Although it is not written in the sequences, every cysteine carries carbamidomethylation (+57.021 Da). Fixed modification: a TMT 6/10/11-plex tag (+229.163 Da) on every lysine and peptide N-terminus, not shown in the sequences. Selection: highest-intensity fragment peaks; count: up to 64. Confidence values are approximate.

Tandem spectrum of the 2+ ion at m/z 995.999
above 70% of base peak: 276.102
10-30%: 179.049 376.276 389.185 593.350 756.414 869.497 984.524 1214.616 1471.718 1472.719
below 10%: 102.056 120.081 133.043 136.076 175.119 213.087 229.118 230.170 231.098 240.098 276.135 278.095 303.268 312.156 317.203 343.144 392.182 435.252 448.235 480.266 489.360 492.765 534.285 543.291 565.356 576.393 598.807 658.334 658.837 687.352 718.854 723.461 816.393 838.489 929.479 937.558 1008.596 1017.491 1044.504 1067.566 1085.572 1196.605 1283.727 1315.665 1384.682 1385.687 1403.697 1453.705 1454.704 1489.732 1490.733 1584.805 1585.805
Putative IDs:
1. SYIYLDTETSSILPC: 0.99
Modified residues: only the fixed ones | Molecular formula: C86[13C]4H140N17[15N]O30S | Backbone bonds with an ion: 13 of 14 | Specificity: one end was not made by the enzyme
Fragment matches: 276.102 = y2 | 179.049 = y1 | 984.524 = b6 | 756.414 = b4 | 593.350 = b3 | 869.497 = b5 | 1214.616 = b8 | 389.185 = y3 | 1472.719 = b11-H2O isotope | 1471.718 = b11-H2O | 1085.572 = b7 | 230.170 = cleaved tag | 480.266 = b2 | 1585.805 = b12-H2O isotope | 1490.733 = b11 isotope | 213.087 = internal-TE-H2O | 1489.732 = b11 | 1067.566 = b7-H2O | 1315.665 = b9 | 231.098 = internal-TE | 1584.805 = b12-H2O | 102.056 = Imm-E | 136.076 = Imm-Y | 392.182 = internal-YLD | 565.356 = a3 | 317.203 = b1 | 229.118 = internal-LD | 133.043 = Imm-C(cam) | 1196.605 = b8-H2O | 1385.687 = b10-H2O isotope | 1384.682 = b10-H2O

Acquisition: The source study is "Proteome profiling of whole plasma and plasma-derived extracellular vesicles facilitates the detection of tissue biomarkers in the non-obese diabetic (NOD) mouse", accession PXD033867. In terms of species, the sample is from Mus musculus. Experimental condition: strain: NOD; fraction: HiRIEF fraction 01. The sample was digested using trypsin. Which instrument and fragmentation? Q Exactive HF and HCD.